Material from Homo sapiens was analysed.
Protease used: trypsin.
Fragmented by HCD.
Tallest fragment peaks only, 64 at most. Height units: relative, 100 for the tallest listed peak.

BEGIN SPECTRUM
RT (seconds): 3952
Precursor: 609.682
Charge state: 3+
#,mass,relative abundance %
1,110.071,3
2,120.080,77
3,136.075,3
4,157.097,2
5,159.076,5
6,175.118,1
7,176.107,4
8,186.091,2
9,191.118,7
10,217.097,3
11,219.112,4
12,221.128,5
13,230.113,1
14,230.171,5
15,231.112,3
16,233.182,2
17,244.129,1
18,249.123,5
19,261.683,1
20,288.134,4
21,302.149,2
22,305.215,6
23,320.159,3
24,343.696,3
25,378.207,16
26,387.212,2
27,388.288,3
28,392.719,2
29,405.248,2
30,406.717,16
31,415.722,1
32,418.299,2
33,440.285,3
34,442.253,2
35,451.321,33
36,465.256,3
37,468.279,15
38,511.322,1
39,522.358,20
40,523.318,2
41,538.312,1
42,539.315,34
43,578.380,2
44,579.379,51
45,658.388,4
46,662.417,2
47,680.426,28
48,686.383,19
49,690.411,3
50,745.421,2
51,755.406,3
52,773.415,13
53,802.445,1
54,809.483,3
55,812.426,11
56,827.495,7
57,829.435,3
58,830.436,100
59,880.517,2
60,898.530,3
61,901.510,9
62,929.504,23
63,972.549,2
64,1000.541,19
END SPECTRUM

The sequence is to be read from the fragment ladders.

The precursor at m/z 609.682, charge 3+, has a neutral mass of 1826.024 Da.

Reading from the C-terminal end, the y series starts at water plus a proton (19.018):
y1 451.321: +432.303 = K(+304.21)
y2 522.358: +71.037 = A
y3 579.379: +57.021 = G
y4 680.426: +101.047 = T
y5 827.495: +147.069 = F
y6 898.530: +71.035 = A
From the final y ion to the full peptide (MH+): 928.50 = a gap that this step does not resolve

b series, N-terminal end first, starting from the mass of a proton (1.007):
b1 468.279: +467.272 = Y with the terminal +304.21
b2 539.315: +71.036 = A
b3 686.383: +147.068 = F
b4 773.415: +87.032 = S
b5 830.436: +57.021 = G
b6 929.504: +99.068 = V
b7 1000.541: +71.037 = A

Answer: the peptide is [TMTpro]-YAFSGVAFTGAK[TMTpro], with calculated mass 1826.022 Da.

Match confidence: firm, 99%
Ion assignments: 120.080 Imm-F | 136.075 Imm-Y | 157.097 int GV | 159.076 int TG | 191.118 int AF-CO | 219.112 int AF | 221.128 int FT-CO | 230.113 int TGA | 231.112 int FT-H2O | 244.129 int SGV | 249.123 int FT | 261.683 y_2++ | 302.149 int AFT-H2O | 305.215 tag ion | 320.159 int AFT | 405.248 y_5-H2O++ | 440.285 a_1 | 451.321 y_1 | 468.279 b_1 | 511.322 a_2 | 522.358 y_2 | 539.315 b_2 | 579.379 y_3 | 658.388 a_3 | 662.417 y_4-H2O | 680.426 y_4 | 686.383 b_3 | 745.421 a_4 | 755.406 b_4-H2O | 773.415 b_4 | 802.445 a_5 | 809.483 y_5-H2O | 812.426 b_5-H2O | 827.495 y_5 | 830.436 b_5 | 880.517 y_6-H2O | 898.530 y_6 | 901.510 a_6 | 929.504 b_6 | 972.549 a_7 | 1000.541 b_7